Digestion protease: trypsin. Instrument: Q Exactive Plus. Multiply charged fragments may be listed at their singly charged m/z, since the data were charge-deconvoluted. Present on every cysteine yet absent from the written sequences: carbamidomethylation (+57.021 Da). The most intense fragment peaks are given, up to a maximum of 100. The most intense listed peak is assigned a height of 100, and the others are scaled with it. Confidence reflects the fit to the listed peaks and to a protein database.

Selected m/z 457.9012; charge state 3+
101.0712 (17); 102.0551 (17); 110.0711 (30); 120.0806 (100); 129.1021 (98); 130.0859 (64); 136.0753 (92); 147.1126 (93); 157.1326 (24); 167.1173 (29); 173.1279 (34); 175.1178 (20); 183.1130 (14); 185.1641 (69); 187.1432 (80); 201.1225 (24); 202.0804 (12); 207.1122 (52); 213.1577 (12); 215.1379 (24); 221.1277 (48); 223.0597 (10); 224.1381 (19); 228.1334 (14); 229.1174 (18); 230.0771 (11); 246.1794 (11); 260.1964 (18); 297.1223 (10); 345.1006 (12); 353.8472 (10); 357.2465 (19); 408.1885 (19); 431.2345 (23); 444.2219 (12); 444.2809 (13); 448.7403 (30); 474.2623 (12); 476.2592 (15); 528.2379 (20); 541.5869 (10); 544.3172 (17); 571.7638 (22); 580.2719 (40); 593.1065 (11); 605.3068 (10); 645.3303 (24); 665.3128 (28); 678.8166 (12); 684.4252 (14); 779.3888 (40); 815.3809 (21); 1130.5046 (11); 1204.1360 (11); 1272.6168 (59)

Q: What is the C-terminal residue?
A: K (lysine).

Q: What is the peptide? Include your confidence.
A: VLNEHGDYSPLK, probability 0.99

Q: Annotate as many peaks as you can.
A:
102.0551 → E immonium
110.0711 → H immonium
129.1021 → y1-H2O
130.0859 → y1-NH3
136.0753 → Y immonium
147.1126 → y1
185.1641 → a2
213.1577 → b2
260.1964 → y2
357.2465 → y3
444.2809 → y4
571.7638 → y10-NH3++
580.2719 → y10++
779.3888 → y7
1272.6168 → y11

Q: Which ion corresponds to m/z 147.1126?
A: The signal at m/z 147.1126 is annotated y1: the last residue (K), charge 1+.

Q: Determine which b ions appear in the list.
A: b2.